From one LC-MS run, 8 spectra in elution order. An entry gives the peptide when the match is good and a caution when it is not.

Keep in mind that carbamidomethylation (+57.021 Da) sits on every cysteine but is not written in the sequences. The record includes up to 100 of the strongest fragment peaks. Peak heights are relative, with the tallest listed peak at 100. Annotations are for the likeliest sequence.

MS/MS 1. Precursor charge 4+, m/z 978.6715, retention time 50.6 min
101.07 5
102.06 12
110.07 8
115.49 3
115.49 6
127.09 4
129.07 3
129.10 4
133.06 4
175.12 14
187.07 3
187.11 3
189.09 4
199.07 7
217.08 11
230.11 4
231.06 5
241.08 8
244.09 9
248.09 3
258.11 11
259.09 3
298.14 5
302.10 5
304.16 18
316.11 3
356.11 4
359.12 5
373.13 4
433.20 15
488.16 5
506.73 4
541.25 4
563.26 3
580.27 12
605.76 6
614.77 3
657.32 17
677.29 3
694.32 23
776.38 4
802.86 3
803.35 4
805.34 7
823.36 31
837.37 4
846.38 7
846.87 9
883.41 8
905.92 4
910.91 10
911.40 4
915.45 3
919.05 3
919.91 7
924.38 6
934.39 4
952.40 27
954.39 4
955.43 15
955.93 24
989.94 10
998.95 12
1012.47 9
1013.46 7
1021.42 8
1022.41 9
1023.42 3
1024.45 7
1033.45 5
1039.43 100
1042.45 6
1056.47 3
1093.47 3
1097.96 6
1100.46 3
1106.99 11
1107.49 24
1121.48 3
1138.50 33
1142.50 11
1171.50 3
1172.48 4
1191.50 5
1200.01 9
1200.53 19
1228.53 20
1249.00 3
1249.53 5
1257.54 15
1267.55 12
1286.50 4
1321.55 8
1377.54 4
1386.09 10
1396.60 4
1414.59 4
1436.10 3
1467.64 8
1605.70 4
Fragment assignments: y1 175.12 | y2 304.16 | y3 433.20 | y4 580.27 | y5 694.32 | y6 823.36 | y7 952.40 | y8 1039.43 | y9 1138.50 | y10 1267.55 | b5 657.32 | b7 883.41 | b8 1012.47 | b8++ 506.73 | b10 1228.53 | b10++ 614.77 | b12 1396.60 | b13 1467.64 | b14++ 802.86 | b15++ 846.38 | b16++ 919.91 | b17++ 955.43 | b18++ 998.95 | b19++ 1042.45 | b20++ 1106.99 | b21++ 1142.50 | b22++ 1200.01 | b23++ 1257.54 | b24++ 1321.55 | b25++ 1386.09 | b25+++ 924.38 | y5-NH3 677.29 | y6-H2O 805.34 | y7-H2O 934.39 | y8-H2O 1021.42 | y8-NH3 1022.41 | y9-NH3 1121.48 | y10-H2O 1249.53 | y19-H2O++ 1100.46 | b2-NH3++ 127.09 | b9-H2O++ 541.25 | b10-H2O++ 605.76 | b15-H2O++ 837.37 | b16-H2O++ 910.91 | b16-NH3++ 911.40 | b18-H2O++ 989.94 | b19-H2O++ 1033.45 | b22-NH3++ 1191.50 | b23-NH3++ 1249.00 | b25-NH3++ 1377.54 | int(AD) 187.07 | int(VS) 187.11 | int(ES-CO) 189.09 | int(ES-H2O) 199.07 | int(ES) 217.08 | int(QE-CO) 230.11 | int(DD) 231.06 | int(EE-H2O) 241.08 | int(DQ) 244.09 | int(QE) 258.11 | int(EE) 259.09 | int(EPA) 298.14 | int(ADD) 302.10 | int(EAD) 316.11 | int(DDQ) 359.12 | int(DQE) 373.13 | int(DDQE) 488.16 | Q immonium 101.07 | E immonium 102.06 | H immonium 110.07 | b15++ M+1 846.87 | b17++ M+1 955.93 | b20++ M+1 1107.49
Leading candidate: LREEEPEESEPAAHSFASSEADDQEVSEENFEER isolated at M+3
How sure: 99%
Modified residues: none
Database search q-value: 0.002
Protein match: Myelin transcription factor 1 (MYT1, Q01538)
Residues the ladder does not order: L1-E5, P6-E7, S9-E10, P11-A12

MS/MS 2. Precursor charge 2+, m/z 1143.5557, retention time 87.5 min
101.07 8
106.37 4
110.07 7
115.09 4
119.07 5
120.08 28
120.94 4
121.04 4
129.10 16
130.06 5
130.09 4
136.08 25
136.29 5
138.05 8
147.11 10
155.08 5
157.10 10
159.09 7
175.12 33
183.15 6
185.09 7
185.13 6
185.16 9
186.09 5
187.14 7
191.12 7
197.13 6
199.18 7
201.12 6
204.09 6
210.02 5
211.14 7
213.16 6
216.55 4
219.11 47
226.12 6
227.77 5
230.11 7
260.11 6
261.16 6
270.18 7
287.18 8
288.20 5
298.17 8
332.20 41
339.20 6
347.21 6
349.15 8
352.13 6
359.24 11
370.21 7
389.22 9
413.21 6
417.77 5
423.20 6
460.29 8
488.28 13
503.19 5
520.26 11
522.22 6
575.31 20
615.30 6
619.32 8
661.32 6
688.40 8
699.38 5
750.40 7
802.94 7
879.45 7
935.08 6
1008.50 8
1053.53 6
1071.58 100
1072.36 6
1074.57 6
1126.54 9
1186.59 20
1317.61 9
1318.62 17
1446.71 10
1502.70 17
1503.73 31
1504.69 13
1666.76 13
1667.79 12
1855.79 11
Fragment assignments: y1 175.12 | y2 288.20 | y3 359.24 | y5 575.31 | y6 688.40 | y10 1071.58 | y11 1186.59 | y13 1446.71 | y14 1503.73 | y15 1666.76 | b2 219.11 | b3 332.20 | b5 488.28 | b6 619.32 | a2 191.12 | a5 460.29 | int(VG-CO) 129.10 | int(VG) 157.10 | int(PS) 185.09 | int(AL) 185.13 | int(LV-CO) 185.16 | int(IS) 201.12 | int(LV) 213.16 | int(FL) 261.16 | int(LVG) 270.18 | Q immonium 101.07 | F immonium 120.08 | Y immonium 136.08
Leading candidate: AFLVGMYGQ(deam)MDPSAQISEALR isolated at M+1
How sure: 85%
Next best: another sequence or form (prob. 15%)
Modified residues: deamidation on Q9
Protein match: Integrator complex subunit 1 (INTS1, Q8N201)
Residues the ladder does not order: A1-F2, V4-G5, Q9-M10, P12-Q15, S17-E18

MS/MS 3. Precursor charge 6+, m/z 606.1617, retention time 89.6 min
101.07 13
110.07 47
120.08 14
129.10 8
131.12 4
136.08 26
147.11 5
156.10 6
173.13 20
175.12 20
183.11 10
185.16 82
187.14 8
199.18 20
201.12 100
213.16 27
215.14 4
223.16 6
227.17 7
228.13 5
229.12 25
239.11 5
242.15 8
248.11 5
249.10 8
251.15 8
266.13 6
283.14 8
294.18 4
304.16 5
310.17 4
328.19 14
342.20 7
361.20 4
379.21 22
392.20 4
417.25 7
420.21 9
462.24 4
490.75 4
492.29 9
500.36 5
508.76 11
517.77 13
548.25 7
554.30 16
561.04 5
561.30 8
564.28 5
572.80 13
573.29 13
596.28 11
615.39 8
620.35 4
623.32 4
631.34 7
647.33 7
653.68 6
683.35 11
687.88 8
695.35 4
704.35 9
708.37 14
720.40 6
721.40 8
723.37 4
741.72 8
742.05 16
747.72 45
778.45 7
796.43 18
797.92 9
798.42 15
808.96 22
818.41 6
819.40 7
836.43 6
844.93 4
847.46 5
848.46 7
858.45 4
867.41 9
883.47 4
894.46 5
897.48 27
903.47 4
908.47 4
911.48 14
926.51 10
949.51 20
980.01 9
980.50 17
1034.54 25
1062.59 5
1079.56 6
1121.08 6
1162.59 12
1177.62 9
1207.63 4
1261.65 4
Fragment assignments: y1 175.12 | y2 304.16 | y3 417.25 | y4 554.30 | y5 683.35 | y6 796.43 | y7 897.48 | y8 1034.54 | y8++ 517.77 | y9 1162.59 | y10++ 631.34 | y11++ 687.88 | y13++ 797.92 | y14++ 847.46 | y16++ 911.48 | y17++ 980.01 | y17+++ 653.68 | y20++ 1121.08 | y20+++ 747.72 | y31+++ 1177.62 | b2 213.16 | b3 328.19 | y8-H2O++ 508.76 | y9-H2O++ 572.80 | y9-NH3++ 573.29 | a2 185.16 | int(TL-CO) 187.14 | int(IL-CO) 199.18 | int(LD-CO) 201.12 | int(TL) 215.14 | int(HI-CO) 223.16 | int(IL) 227.17 | int(VQ) 228.13 | int(LD) 229.12 | int(HT) 239.11 | int(LQ) 242.15 | int(HI) 251.15 | int(QH) 266.13 | int(PGQ) 283.14 | int(LDI) 342.20 | int(LQH) 379.21 | int(ILQH) 492.29 | int(PGQHGA) 548.25 | Q immonium 101.07 | H immonium 110.07 | Y immonium 136.08 | y13++ M+1 798.42
Leading candidate: VLDILQHIQTLDPGQHGAVGYLVQHTLEHIER isolated at M+2
How sure: 95%
Modified residues: none
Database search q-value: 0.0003
Protein match: F-box only protein 21 (FBXO21, O94952)
Residues the ladder does not order: I4-D12, P13-Q15, G17-A18, G20-Y21

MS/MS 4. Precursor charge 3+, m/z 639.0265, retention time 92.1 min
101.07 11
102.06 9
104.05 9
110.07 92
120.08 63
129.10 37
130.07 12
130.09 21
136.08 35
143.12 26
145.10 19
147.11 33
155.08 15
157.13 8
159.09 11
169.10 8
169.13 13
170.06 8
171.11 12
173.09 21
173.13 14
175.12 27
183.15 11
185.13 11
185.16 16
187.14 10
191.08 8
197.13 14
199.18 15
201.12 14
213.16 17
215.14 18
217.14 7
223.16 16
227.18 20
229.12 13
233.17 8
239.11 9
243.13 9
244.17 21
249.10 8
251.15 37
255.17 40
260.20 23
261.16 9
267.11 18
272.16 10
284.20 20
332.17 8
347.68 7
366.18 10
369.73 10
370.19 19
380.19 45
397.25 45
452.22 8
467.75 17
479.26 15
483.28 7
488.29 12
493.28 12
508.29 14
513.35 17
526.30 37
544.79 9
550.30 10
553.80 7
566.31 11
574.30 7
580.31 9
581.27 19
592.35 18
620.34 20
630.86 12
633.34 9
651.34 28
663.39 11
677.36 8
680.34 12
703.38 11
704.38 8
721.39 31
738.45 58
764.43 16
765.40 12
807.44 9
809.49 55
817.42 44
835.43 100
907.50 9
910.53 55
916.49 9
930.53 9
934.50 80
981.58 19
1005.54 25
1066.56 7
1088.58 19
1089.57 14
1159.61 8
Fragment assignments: y1 147.11 | y2 260.20 | y3 397.25 | y4 526.30 | y6 738.45 | y6++ 369.73 | y7 809.49 | y8 910.53 | y9 981.58 | b2 255.17 | b3 370.19 | b4 483.28 | b5 620.34 | b6 721.39 | b7 835.43 | b8 934.50 | b8++ 467.75 | b9 1005.54 | b10++ 553.80 | y1-H2O 129.10 | y1-NH3 130.09 | y4-H2O 508.29 | y14-H2O++ 764.43 | b7-H2O 817.42 | b8-H2O 916.49 | b10-H2O 1088.58 | b10-H2O++ 544.79 | b11-H2O 1159.61 | b11-H2O++ 580.31 | a2 227.18 | a5 592.35 | a7 807.44 | int(VA-CO) 143.12 | int(AT-CO) 145.10 | int(AT-H2O) 155.08 | int(VA) 171.11 | int(AT) 173.09 | int(VL-CO) 185.16 | int(ID-CO) 201.12 | int(VL) 213.16 | int(LE-CO) 215.14 | int(LH-CO) 223.16 | int(ID) 229.12 | int(HT) 239.11 | int(LE) 243.13 | int(EH-H2O) 249.10 | int(LH) 251.15 | int(EH) 267.11 | int(VAT) 272.16 | int(AVL) 284.20 | int(DLH) 366.18 | int(LEH) 380.19 | int(IDLH) 479.26 | int(LEHI) 493.28 | E immonium 102.06 | H immonium 110.07
Leading candidate: (fo)-LIDLHTNVATAVLEHIK
How sure: 85%
Next best: another sequence or form (prob. 15%)
Modified residues: formylation on the N-terminus
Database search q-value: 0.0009
Protein match: Sec1 family domain-containing protein 1 (SCFD1, Q8WVM8)
Residues the ladder does not order: L1-I2, V12-L13

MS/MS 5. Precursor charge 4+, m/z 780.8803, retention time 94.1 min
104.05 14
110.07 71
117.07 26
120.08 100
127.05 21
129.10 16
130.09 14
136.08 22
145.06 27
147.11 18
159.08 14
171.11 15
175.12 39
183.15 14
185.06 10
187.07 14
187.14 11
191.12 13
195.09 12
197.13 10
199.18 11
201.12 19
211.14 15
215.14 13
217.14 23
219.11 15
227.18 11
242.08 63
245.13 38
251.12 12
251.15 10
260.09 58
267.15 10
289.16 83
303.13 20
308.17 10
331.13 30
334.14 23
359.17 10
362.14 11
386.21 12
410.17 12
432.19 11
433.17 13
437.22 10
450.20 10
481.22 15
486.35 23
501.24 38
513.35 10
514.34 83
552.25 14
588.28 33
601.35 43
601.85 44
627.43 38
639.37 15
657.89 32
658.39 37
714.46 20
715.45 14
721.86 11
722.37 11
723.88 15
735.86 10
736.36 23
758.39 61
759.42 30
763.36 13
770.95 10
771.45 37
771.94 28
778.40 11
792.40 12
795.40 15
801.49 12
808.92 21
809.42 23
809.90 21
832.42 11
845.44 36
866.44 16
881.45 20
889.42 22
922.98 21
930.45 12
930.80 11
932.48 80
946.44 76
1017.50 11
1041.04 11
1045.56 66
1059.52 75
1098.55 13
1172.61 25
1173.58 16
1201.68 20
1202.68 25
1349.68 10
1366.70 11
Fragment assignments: y1 175.12 | y2 289.16 | y4 501.24 | y4++ 251.12 | y5 588.28 | y8 889.42 | y9 946.44 | y10 1059.52 | y11 1172.61 | y13 1366.70 | y15++ 808.92 | y16++ 866.44 | y17++ 922.98 | y19++ 1041.04 | y20++ 1098.55 | y23+++ 832.42 | y24+++ 881.45 | y25+++ 930.45 | b2 145.06 | b3 260.09 | b4 331.13 | b2-H2O 127.05 | b3-H2O 242.08 | a2 117.07 | a4 303.13 | int(DA-CO) 159.08 | int(IG) 171.11 | int(DA) 187.07 | int(AF-CO) 191.12 | int(HG) 195.09 | int(II-CO) 199.18 | int(LS) 201.12 | int(AF) 219.11 | int(II) 227.18 | int(IH) 251.15 | int(IHG) 308.17 | int(DAF) 334.14 | int(FFD) 410.17 | int(ALDH) 437.22 | M immonium 104.05 | H immonium 110.07 | F immonium 120.08 | y15++ M+1 809.42
Leading candidate: GSDAFFDALDHVIDIHGHIIGMGLSPDNR isolated at M+1
How sure: 99%
Modified residues: none
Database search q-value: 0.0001
Protein match: F-box/WD repeat-containing protein 5 (FBXW5, Q969U6)
Residues the ladder does not order: G1-S2, D7-L9, H11-V12, I15-H16, G17-H18, M22-L24, P26-D27

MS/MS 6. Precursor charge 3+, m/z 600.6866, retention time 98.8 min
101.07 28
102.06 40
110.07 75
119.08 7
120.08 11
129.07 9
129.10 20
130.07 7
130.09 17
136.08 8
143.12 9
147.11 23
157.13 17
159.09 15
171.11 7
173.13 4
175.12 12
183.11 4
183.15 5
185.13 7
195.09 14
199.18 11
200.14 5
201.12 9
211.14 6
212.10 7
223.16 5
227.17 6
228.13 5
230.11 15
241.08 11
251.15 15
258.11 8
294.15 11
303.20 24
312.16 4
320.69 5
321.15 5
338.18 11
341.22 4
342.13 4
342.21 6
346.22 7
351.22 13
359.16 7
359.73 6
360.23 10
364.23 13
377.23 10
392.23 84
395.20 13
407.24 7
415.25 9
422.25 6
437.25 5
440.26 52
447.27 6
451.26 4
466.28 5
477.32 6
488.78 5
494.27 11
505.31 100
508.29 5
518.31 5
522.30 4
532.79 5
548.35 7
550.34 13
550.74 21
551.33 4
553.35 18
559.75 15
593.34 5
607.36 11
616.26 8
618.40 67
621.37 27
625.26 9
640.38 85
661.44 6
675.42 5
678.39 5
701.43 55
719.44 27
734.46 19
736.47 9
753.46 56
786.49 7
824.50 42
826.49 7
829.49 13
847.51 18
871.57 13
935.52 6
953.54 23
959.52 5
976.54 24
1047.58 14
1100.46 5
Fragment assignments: no assignments
Leading candidate: unassigned

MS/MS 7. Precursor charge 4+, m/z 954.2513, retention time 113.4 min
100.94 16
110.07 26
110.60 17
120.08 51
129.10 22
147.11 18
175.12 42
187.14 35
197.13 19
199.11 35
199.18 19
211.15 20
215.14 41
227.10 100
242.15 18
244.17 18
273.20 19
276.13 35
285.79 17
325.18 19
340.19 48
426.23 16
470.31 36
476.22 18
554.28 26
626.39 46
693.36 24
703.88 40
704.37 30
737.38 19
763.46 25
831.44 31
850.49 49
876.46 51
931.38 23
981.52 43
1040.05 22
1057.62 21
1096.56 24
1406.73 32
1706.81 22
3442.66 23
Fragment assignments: y1 175.12 | y4 470.31 | y6 626.39 | y7 763.46 | y8 850.49 | y9 981.52 | y13 1406.73 | y13++ 703.88 | y19++ 1040.05 | b2 215.14 | b2-H2O 197.13 | a2 187.14 | int(TP) 199.11 | int(PE) 227.10 | int(QL) 242.15 | int(PEL) 340.19 | int(PNTL) 426.23 | int(PDLLHQ) 704.37 | H immonium 110.07 | F immonium 120.08
Leading candidate: LTPELFDSQPDLLHQLVTLMN(deam)PNTLMSHGVPVVR isolated at M+1
How sure: 75%
Next best: LTPELFDSQPDLLHQLVTLMNPNTLMSHGVPVVR isolated at M+2 (prob. 5%); another sequence or form (prob. 20%)
Either deamidation, or the instrument picked a heavier isotope.

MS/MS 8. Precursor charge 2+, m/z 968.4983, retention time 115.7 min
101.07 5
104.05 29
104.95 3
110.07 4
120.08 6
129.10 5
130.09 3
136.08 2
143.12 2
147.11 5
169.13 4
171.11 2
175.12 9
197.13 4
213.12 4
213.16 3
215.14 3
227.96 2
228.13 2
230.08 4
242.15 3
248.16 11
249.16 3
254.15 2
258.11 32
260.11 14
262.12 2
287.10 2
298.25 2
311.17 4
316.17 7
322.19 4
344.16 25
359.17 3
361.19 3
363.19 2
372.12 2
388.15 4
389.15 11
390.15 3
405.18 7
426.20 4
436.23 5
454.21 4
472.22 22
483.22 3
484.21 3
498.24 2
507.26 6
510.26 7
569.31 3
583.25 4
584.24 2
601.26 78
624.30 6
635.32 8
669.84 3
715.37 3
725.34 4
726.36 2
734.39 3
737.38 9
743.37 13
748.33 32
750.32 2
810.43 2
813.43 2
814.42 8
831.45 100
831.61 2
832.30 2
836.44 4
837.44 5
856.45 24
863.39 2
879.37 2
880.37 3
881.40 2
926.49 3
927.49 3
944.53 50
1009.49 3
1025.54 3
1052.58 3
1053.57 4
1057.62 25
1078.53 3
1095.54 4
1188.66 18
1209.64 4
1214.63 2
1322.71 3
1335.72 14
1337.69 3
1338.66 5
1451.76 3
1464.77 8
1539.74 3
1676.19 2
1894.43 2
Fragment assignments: y1 175.12 | y2 322.19 | y3 436.23 | y4 507.26 | y6 635.32 | y7 734.39 | y8 831.45 | y9 944.53 | y10 1057.62 | y11 1188.66 | y12 1335.72 | y13 1464.77 | b2 213.12 | b3 344.16 | b4 472.22 | b5 601.26 | b6 748.33 | b7 879.37 | y8-NH3 814.42 | b4-H2O 454.21 | b5-H2O 583.25 | b5-NH3 584.24 | a3 316.17 | int(PV-CO) 169.13 | int(PV) 197.13 | int(VGA) 228.13 | int(PVG) 254.15 | int(QE) 258.11 | int(MQ) 260.11 | int(NF) 262.12 | int(MQE) 389.15 | int(QEF) 405.18 | Q immonium 101.07 | M immonium 104.05 | F immonium 120.08
Leading candidate: (fo)-LAMQEFMILPVGAANFR
How sure: 90%
Modified residues: formylation on the N-terminus
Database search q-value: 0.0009
Protein match: Alpha-enolase (ENO1, P06733)
Residues the ladder does not order: L1-A2, G12-A13

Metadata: The sample derives from Homo sapiens. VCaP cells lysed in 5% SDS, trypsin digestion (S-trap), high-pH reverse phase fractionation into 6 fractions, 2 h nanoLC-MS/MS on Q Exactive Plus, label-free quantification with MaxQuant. Sample conditions: strain: VCaP; material: prostate cancer cell line. Protein cleavage by trypsin. Data were collected with HCD fragmentation on Q Exactive Plus.